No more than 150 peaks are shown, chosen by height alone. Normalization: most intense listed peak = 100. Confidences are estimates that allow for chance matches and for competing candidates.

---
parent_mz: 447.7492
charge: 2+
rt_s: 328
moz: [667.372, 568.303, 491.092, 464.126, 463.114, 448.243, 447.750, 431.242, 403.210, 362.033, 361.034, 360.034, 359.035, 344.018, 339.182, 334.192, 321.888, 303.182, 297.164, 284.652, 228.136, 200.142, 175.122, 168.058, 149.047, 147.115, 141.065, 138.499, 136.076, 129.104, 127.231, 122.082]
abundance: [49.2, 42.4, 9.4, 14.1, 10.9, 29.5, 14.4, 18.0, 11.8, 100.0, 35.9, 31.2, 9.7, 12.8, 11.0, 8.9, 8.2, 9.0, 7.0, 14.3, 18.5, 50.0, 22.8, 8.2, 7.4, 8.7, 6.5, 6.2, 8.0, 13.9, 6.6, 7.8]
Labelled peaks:
y1: 175.12
y2: 303.18
y3: 431.24
y4: 568.30
y4^2+: 284.65
y5: 667.37
y5^2+: 334.19
b2: 228.14
a2: 200.14
Call: NIVHQQR (confidence 0.99)
Explained intensity: 38%
Protein match: F-BAR and double SH3 domains protein 2 (Fchsd2, Q3USJ8)
Organism: Mus musculus
Neutral mass: 893.484 Da

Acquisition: Species: Mus musculus. Digestion was done with trypsin. Precursors were fragmented using HCD; instrument: Orbitrap Fusion Lumos.